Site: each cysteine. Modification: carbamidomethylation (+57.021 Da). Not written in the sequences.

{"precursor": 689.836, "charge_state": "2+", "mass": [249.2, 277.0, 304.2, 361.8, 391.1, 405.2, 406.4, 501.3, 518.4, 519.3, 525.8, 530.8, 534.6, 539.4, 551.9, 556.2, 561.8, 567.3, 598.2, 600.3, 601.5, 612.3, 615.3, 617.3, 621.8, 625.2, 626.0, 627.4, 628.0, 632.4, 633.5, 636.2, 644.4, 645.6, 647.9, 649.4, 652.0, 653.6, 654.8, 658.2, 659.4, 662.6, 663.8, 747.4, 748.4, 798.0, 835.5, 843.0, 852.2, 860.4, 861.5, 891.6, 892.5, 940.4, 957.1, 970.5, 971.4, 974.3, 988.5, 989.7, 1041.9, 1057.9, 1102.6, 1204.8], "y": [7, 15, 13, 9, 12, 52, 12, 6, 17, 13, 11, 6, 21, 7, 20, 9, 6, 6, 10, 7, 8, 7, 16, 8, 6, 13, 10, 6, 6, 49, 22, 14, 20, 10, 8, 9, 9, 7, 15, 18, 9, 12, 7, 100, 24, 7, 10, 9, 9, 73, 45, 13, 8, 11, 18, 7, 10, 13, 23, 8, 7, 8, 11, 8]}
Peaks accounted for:
y2 +ER 304.2
y5 +AGS 519.3
y6 +L 632.4
y7 +D 747.4
b8 860.4
b10 +AG 988.5
y5-H2O 501.3
b6-NH3 615.3
b10-H2O 970.5
b10-NH3 971.4
y6 M+1 633.5
y7 M+1 748.4
b8 M+1 861.5
b10 M+1 989.7
Candidate: SSINMVDLAGSER
Confidence in the match: 95%
PTMs: none
Theoretical neutral mass: 1377.6558 Da
Intensity explained: 42%
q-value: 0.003
Protein's organism: Mus musculus
Observed mass: 1377.657 Da

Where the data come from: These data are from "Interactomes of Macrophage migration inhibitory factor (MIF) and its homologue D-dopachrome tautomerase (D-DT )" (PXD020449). Sample organism: Mus musculus. enzyme=trypsin. Fragments were measured at unit resolution, so match them within 0.5 m/z.